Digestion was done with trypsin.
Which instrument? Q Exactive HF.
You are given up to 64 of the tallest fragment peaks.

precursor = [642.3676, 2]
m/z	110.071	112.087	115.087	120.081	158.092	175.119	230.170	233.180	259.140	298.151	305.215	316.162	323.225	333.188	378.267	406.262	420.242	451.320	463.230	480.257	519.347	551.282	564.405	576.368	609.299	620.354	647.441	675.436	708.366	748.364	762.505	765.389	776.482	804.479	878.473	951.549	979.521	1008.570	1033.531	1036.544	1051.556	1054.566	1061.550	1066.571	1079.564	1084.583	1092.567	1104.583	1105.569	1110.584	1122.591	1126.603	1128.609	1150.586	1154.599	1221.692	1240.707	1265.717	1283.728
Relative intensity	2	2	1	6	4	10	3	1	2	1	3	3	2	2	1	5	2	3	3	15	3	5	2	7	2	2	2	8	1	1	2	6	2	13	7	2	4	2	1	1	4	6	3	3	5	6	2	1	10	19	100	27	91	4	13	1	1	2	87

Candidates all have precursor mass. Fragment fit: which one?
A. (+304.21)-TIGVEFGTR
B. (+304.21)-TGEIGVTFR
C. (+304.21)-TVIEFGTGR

It's A: (+304.21)-TIGVEFGTR.

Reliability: confident
Assigned peaks: 1283.728 -> prec, 480.257 -> y(4), 804.479 -> b(5), 175.119 -> y(1), 675.436 -> b(4), 878.473 -> y(8), 576.368 -> b(3), 120.081 -> imm. F, 765.389 -> y(7), 406.262 -> b(1), 158.092 -> y(1)-NH3, 463.230 -> y(4)-NH3, 305.215 -> whole tag, 316.162 -> y(3)-NH3, 519.347 -> b(2), 951.549 -> b(6), 259.140 -> y(2)-NH3, 647.441 -> a(4), 1008.570 -> b(7), 609.299 -> y(5), 112.087 -> imm. R-NH3, 333.188 -> y(3), 776.482 -> a(5), 378.267 -> a(1), 748.364 -> y(7)-NH3, 708.366 -> y(6)